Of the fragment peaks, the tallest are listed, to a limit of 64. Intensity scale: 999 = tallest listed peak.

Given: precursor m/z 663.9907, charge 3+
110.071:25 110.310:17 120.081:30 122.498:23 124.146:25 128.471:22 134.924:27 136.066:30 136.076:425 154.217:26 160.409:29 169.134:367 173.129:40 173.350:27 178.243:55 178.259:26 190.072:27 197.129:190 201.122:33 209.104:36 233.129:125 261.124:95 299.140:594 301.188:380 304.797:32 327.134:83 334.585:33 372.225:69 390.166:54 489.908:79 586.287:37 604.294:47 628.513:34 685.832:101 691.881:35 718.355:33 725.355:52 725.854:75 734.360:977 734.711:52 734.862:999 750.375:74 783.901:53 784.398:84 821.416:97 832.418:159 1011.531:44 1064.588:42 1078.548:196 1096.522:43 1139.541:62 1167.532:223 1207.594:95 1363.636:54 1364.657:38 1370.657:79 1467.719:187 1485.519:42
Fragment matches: immonium Y 136.076 | internal-PV-CO 169.134 | internal-PV 197.129 | internal-YP-CO 233.129 | internal-YP 261.124 | a2+ 299.140 | y3+ 301.188 | b2+ 327.134 | y4+ 372.225 | internal-PYE 390.166 | internal-PVPYE 586.287 | y13++ 604.294 | y14++ 685.832 | y15-H2O++ 725.355 | y15-NH3++ 725.854 | y15++ 734.360 | y15++ isotope 734.862 | y8+ 750.375 | y16++ 783.901 | y16++ isotope 784.398 | y9+ 821.416 | y17++ 832.418 | y12+ 1078.548 | y13+ 1207.594 | y14+ 1370.657 | y15+ 1467.719
Putative peptide: YYPVPYESGLAGEGLAPGK with a sodium ion in place of a proton (+21.982 Da) (unlocalised)
Reliability: 90%
From protein: 32 kDa GBP (lec-2, Q20684)
Position in protein: 1112-1130

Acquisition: Species: Caenorhabditis elegans. Cleaved with trypsin. Tandem mass spectra were obtained on Orbitrap Fusion Lumos by means of HCD fragmentation.